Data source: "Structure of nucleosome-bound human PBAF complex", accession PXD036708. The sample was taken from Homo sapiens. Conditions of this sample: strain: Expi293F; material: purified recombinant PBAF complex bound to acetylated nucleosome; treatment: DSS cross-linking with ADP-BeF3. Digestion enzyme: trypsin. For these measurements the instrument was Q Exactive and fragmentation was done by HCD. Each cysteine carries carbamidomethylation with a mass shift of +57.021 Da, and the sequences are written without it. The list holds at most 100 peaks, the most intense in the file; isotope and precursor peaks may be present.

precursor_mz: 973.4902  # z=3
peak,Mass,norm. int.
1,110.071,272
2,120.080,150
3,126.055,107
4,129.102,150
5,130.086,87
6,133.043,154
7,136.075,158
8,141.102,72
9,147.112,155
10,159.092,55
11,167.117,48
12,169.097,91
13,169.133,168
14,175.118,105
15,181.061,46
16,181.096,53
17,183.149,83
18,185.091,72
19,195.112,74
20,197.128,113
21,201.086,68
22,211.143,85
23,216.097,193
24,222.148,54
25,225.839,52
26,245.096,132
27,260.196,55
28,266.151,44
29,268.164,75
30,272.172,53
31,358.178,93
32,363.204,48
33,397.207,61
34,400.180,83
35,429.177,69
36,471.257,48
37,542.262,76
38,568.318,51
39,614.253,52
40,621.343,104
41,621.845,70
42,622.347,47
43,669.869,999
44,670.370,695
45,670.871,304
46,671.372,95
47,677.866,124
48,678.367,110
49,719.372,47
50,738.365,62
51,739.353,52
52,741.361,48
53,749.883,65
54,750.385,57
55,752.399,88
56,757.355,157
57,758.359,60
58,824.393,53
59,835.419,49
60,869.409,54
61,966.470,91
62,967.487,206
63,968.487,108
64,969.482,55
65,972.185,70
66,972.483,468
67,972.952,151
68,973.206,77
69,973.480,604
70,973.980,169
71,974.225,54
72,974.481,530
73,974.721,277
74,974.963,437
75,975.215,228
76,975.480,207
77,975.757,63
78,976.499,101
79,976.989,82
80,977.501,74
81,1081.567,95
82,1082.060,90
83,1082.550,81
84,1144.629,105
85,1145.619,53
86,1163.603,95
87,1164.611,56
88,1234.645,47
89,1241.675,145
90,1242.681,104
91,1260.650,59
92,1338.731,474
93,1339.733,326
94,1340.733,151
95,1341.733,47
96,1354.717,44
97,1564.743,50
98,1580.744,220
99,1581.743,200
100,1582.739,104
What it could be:
* SQPSPM[Oxidation]LPLPVAEGCPPPALTEEMLLK - 99%
Molecular formula: C129H212N30O40S3
Theoretical neutral mass: 2917.4639 Da
Precursor error: -5.2 ppm
Bonds covered: 12 of 26
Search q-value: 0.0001
Species: Homo sapiens
Fragment annotation:
| m/z | ion |
|---|---|
| 129.102 | y(1)-H2O+ |
| 130.086 | y(1)-NH3+ |
| 133.043 | Imm-C(cam) |
| 141.102 | int PA-CO |
| 147.112 | y(1)+ |
| 167.117 | int PP-CO |
| 169.097 | int PA |
| 169.133 | int PV-CO |
| 183.149 | int LP-CO |
| 185.091 | int PS |
| 195.112 | int PP |
| 197.128 | int PV |
| 201.086 | int AE |
| 211.143 | int LP |
| 216.097 | b(2)+ |
| 245.096 | int PM[Oxidation] |
| 260.196 | y(2)+ |
| 266.151 | int PPA |
| 268.164 | int PVA |
| 358.178 | int PM[Oxidation]L |
| 363.204 | int PPPA |
| 397.207 | int PVAE |
| 400.180 | b(4)+ |
| 429.177 | int PSPM[Oxidation] |
| 542.262 | int PSPM[Oxidation]L |
| 568.318 | int PM[Oxidation]LPL |
| 621.343 | y(11)++ |
| 621.845 | y(11)++ iso1 |
| 622.347 | y(11)++ iso2 |
| 669.869 | y(12)++ |
| 670.370 | y(12)++ iso1 |
| 670.871 | y(12)++ iso2 |
| 671.372 | y(12)++ iso3 |
| 739.353 | b(7)-H2O+ |
| 741.361 | y(13)-NH3++ |
| 749.883 | y(13)++ |
| 750.385 | y(13)++ iso1 |
| 757.355 | b(7)+ |
| 758.359 | b(7)+ iso1 |
| 967.487 | b(9)+ |
| 968.487 | b(9)+ iso1 |
| 969.482 | b(9)+ iso2 |
| 976.499 | y(18)++ |
| 1081.567 | y(20)++ |
| 1082.060 | y(20)++ iso1 |
| 1144.629 | y(10)+ |
| 1163.603 | b(11)+ |
| 1164.611 | b(11)+ iso1 |
| 1234.645 | b(12)+ |
| 1241.675 | y(11)+ |
| 1242.681 | y(11)+ iso1 |
| 1338.731 | y(12)+ |
| 1339.733 | y(12)+ iso1 |
| 1340.733 | y(12)+ iso2 |
| 1341.733 | y(12)+ iso3 |
| 1580.744 | b(15)+ |
| 1581.743 | b(15)+ iso1 |
| 1582.739 | b(15)+ iso2 |